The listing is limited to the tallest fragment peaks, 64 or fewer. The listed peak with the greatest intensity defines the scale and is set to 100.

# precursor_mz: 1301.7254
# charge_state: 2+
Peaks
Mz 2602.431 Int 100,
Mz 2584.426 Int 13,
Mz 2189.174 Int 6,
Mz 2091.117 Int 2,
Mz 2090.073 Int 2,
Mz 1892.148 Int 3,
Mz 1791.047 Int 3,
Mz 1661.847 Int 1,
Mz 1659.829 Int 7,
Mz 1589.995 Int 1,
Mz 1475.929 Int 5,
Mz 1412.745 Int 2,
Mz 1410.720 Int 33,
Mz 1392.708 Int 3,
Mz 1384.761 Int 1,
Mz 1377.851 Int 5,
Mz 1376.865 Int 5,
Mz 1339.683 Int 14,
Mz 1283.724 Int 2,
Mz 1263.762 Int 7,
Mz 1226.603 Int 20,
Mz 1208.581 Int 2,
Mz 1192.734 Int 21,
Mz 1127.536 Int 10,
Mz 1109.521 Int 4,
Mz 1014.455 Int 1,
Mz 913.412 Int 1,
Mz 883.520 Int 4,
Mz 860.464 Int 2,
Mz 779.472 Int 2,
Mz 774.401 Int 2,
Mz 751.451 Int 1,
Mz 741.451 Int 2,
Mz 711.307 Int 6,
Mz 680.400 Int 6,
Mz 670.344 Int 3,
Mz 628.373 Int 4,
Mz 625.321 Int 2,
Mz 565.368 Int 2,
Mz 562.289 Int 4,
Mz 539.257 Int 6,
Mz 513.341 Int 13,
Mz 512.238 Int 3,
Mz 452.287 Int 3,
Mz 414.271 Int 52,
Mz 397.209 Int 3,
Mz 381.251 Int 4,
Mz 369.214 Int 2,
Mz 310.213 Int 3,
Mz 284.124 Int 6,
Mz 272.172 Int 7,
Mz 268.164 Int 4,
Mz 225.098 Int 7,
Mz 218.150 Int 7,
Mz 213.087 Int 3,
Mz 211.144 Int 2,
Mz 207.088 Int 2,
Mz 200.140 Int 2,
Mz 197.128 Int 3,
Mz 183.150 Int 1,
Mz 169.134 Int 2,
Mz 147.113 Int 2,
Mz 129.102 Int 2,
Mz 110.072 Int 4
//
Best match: HSTGGVGDTTTLVLAPLVAALDVPVAK
How sure: 99%
Modifications: none
Elemental formula: C116H196N30O37
Error: -0.6 ppm
Explained intensity: 82%
Bonds covered: 16 of 26
Protein: Pyrimidine-nucleoside phosphorylase (pdp, P39142)
Protein positions: 82-108
Taxon: Bacillus subtilis
Observed mass: 2601.436 Da
Order taken from the database: H1-S2, T3-V6, G7-D8, P16-V18, P24-V25
Marked peaks: {"110.072": "imm H", "129.102": "y1-H2O", "147.113": "y1", "169.134": "internal VP-CO", "183.150": "internal PL-CO", "197.128": "internal VP", "200.140": "y2-H2O", "207.088": "b2-H2O", "211.144": "internal PL", "218.150": "y2", "225.098": "b2", "268.164": "internal PVA", "310.213": "internal PLV", "381.251": "internal VLAP", "414.271": "y4", "452.287": "internal PLVAA", "513.341": "y5", "539.257": "b6", "565.368": "internal PLVAAL", "628.373": "y6", "670.344": "b14²⁺", "711.307": "b8", "741.451": "y7", "860.464": "b18²⁺", "883.520": "y9", "913.412": "b10", "1014.455": "b11", "1109.521": "b12-H2O", "1127.536": "b12", "1192.734": "y12", "1208.581": "b13-H2O", "1226.603": "b13", "1263.762": "y13", "1339.683": "b14", "1376.865": "y14", "1392.708": "b15-H2O", "1410.720": "b15", "1475.929": "y15", "1892.148": "y19", "2189.174": "b23", "2602.431": "p"}

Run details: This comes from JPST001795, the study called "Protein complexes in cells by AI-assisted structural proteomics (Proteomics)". The sample derives from Bacillus subtilis subsp. subtilis str. 168. The sample: strain: 168. Protein cleavage by trypsin. Measured on Q Exactive.